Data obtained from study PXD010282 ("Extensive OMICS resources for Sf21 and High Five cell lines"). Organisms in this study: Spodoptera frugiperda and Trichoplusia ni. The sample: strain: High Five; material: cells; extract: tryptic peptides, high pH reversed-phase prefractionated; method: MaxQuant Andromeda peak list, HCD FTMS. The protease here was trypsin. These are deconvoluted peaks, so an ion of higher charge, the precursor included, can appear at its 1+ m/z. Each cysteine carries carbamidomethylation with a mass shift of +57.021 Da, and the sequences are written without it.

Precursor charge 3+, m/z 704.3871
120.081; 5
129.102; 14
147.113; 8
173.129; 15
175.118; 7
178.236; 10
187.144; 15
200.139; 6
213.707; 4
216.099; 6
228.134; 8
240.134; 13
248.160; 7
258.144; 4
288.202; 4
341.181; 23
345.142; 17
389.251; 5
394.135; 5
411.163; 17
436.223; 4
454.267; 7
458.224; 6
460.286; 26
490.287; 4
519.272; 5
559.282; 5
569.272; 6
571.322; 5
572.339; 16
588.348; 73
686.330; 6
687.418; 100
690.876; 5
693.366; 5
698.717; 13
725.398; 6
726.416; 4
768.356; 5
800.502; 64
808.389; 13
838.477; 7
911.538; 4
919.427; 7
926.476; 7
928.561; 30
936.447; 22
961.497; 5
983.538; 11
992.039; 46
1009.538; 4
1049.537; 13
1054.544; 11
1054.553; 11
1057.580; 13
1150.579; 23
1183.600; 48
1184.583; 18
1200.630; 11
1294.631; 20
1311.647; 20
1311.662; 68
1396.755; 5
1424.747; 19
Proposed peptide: KPDRVEISEEQLVQATLR, confident, 99%
Molecular formula: C90H155N27O31; Theoretical neutral mass: 2110.1382 Da; Share of listed intensity explained: 57%; Bonds covered: 13 of 17; Neutral mass: 2110.139 Da
Peak labels:
ion	m/z
y1	175.118
y2	288.202
y3	389.251
y4	460.286
y5	588.348
y6	687.418
y7	800.502
y8	928.561
y9	1057.580
y17²⁺	992.039
b3	341.181
b6	725.398
b7	838.477
b9	1054.553
b10	1183.600
b11	1311.647
b12	1424.747
y5-NH3	571.322
y8-NH3	911.538
b9-NH3²⁺	519.272
b11-NH3	1294.631
p-NH3³⁺	698.717
internal-VQ-CO	200.139
internal-VQ	228.134